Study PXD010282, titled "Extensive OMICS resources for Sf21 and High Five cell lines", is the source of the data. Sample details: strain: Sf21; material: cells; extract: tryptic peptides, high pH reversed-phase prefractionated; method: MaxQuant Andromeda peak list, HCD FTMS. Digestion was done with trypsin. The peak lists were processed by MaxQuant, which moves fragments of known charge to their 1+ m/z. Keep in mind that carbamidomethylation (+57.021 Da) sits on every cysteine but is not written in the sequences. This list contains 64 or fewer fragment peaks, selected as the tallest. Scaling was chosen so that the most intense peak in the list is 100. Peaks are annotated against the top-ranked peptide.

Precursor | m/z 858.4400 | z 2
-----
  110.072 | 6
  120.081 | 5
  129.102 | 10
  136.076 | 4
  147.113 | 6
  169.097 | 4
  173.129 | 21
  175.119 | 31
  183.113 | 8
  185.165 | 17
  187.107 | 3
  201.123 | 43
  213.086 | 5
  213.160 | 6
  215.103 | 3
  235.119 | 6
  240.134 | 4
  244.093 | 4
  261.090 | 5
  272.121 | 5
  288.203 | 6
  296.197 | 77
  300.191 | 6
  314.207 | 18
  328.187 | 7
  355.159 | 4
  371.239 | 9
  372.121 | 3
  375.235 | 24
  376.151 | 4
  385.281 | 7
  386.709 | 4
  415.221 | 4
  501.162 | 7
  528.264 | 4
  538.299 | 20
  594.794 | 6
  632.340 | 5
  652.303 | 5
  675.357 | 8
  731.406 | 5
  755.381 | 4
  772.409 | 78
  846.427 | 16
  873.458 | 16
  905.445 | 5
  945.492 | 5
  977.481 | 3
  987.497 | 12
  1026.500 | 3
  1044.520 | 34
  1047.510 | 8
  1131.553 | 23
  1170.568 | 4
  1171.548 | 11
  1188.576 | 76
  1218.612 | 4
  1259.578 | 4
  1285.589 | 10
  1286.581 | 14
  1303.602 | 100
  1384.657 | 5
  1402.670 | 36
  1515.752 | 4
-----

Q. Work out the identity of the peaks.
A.
mz,ion
110.072,H immonium
136.076,Y immonium
173.129,a2
175.119,y1
183.113,b2-H2O
185.165,int(LV-CO)
187.107,int(VD-CO)
201.123,b2
213.160,int(LV)
215.103,int(VD)
235.119,int(PH)
288.203,y2
296.197,b3-H2O
300.191,int(SLV)
314.207,b3
328.187,int(LVD)
375.235,y3
415.221,int(SLVD)
538.299,y4
594.794,y11++
652.303,y12++
675.357,y5
755.381,y6-NH3
772.409,y6
873.458,y7
987.497,y8
1044.520,y9
1131.553,y10
1170.568,y11-H2O
1171.548,y11-NH3
1188.576,y11
1285.589,y12-H2O
1286.581,y12-NH3
1303.602,y12
1384.657,y13-H2O
1402.670,y13
1515.752,y14

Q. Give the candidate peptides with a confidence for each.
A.
1. LSLVDGSGNTPHYSLR [99%]

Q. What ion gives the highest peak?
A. The annotation at m/z 1303.602 is y12, which stands for the last 12 residues (DGSGNTPHYSLR), charge 1+.

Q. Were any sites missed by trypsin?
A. None present.

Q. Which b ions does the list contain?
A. b2 and b3.

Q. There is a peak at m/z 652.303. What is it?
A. m/z 652.303 corresponds to y12++, i.e. the last 12 residues (DGSGNTPHYSLR), charge 2+.